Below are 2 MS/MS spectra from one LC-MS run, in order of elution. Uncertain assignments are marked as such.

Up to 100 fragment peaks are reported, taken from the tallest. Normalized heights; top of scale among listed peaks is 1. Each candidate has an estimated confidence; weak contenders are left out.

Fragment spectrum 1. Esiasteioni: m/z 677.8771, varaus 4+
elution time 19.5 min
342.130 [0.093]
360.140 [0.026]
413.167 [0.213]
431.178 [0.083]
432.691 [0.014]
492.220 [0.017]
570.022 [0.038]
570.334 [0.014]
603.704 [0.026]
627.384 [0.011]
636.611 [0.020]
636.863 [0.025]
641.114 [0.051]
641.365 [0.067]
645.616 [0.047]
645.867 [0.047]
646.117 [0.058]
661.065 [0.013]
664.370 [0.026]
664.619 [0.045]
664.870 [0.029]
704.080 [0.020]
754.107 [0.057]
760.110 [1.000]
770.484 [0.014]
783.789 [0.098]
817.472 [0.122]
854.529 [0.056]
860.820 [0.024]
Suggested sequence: unknown

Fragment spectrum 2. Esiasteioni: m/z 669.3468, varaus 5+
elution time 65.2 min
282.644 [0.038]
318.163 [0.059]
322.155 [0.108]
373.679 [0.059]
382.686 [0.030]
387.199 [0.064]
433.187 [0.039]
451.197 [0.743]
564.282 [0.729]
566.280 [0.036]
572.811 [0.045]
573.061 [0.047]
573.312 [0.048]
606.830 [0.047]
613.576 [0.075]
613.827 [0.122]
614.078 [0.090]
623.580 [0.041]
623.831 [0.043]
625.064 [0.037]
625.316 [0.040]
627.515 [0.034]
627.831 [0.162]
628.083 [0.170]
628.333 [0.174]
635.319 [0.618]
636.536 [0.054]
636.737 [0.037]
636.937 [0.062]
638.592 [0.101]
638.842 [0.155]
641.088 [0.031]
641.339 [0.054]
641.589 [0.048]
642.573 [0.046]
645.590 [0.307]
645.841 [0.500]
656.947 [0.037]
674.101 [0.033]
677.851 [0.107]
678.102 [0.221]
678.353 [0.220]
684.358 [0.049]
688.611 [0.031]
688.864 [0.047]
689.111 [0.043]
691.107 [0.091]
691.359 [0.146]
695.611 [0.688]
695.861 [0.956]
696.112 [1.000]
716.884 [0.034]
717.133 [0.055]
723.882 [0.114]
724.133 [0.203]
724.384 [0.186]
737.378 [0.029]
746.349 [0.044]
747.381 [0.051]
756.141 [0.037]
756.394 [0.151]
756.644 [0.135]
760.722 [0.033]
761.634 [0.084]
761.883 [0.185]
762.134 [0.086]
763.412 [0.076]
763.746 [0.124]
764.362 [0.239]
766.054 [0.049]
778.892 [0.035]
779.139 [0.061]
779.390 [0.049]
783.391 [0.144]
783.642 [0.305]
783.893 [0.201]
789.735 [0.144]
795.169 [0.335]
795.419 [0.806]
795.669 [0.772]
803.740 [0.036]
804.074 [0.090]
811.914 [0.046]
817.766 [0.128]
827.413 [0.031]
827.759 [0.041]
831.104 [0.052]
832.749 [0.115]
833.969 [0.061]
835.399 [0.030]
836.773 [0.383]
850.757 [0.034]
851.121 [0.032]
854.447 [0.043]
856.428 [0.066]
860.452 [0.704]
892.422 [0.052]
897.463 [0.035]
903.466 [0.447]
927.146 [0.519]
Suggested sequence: unidentified

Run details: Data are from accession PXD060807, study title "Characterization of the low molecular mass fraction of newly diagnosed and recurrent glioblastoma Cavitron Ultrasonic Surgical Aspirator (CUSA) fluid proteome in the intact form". The sample was prepared from Homo sapiens. Experimental condition: material: CUSA fluid from tumor core; clinical group: newly diagnosed glioblastoma; extract: <10 kDa filtrate, intact peptides (FASP); pooling: pooled across patients. No digest: the peptides were measured without adding a protease. What were the spectra measured on? LTQ Orbitrap Elite.